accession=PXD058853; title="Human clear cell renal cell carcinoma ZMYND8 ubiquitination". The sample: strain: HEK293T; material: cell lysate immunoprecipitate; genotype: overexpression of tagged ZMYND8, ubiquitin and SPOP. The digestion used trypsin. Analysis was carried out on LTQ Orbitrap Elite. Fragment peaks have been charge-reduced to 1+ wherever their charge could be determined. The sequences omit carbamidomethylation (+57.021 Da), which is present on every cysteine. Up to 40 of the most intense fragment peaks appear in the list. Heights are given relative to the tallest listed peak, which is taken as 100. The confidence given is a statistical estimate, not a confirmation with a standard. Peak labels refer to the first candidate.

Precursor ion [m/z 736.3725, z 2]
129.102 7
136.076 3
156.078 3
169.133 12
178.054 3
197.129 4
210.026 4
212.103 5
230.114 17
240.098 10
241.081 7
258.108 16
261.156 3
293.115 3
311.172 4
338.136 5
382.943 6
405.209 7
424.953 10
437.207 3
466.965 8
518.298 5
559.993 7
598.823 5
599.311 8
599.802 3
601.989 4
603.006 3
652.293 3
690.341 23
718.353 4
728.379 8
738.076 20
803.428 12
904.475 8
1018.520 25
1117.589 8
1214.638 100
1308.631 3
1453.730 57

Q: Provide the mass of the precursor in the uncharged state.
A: Subtract 1.00728 from the m/z and multiply the result by 2: 1470.730 Da.

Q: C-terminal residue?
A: Lysine (K)

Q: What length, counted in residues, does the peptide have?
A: A total of 14 residues.

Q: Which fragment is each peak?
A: y2 261.156 | y4 405.209 | y5 518.298 | y7 690.341 | y8 803.428 | y9 904.475 | y10 1018.520 | y11 1117.589 | y12 1214.638 | b2 258.108 | y1-H2O 129.102 | y12-H2O(2+) 598.823 | y12-NH3(2+) 599.311 | b2-H2O 240.098 | b2-NH3 241.081 | b3-NH3 338.136 | b4-NH3 437.207 | b6-NH3 652.293 | a2 230.114 | int. PV-CO 169.133 | int. PV 197.129 | int. PVN 311.172

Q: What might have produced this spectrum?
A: QEPVNTLGDISGNK
Assignment confidence: confident, 99%
Other contenders: -

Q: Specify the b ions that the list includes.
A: b2.

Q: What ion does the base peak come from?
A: m/z 1214.638 is y12: the last 12 residues (PVNTLGDISGNK), charge 1+.

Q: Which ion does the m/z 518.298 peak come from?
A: m/z 518.298 corresponds to y5, i.e. the last 5 residues (ISGNK), charge 1+.